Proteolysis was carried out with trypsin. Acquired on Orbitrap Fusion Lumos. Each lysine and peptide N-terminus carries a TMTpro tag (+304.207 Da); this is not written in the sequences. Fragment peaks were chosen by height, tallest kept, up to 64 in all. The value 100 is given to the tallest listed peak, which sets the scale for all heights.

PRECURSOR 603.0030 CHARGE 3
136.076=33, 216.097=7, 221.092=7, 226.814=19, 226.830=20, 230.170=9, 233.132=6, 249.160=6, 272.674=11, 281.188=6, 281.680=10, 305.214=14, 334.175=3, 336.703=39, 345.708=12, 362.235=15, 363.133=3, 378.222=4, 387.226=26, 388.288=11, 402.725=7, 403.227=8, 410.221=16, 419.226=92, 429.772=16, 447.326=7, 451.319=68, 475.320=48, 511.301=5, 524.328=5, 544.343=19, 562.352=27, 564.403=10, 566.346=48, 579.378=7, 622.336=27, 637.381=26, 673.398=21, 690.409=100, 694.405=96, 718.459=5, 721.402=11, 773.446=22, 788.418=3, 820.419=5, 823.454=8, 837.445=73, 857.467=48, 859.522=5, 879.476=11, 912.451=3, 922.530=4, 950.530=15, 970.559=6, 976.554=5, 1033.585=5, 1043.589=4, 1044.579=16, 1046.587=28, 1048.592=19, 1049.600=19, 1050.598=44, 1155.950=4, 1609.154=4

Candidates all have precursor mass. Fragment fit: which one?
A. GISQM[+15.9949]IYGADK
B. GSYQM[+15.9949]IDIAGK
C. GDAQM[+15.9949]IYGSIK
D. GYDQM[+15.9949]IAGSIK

Candidate A. Looking at matched b and y ions, we get 12 for A, 3 for B, 3 for C and 3 for D.

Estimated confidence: 0.99
Matched peaks: 451.319: y1; 566.346: y2; 637.381: y3; 694.405: y4; 857.467: y5; 970.559: y6; 362.235: b1; 475.320: b2; 562.352: b3; 690.409: b4; 837.445: b5; 950.530: b6; 544.343: b3-H2O; 773.446: b5-CH4SO; 820.419: b5-NH3; 1049.600: b7-CH4SO; 447.326: a2; 922.530: a6; 216.097: internal SQ; 221.092: internal YG; 334.175: internal IYG; 363.133: internal SQM[+15.9949]; 136.076: immonium Y; 305.214: tag ion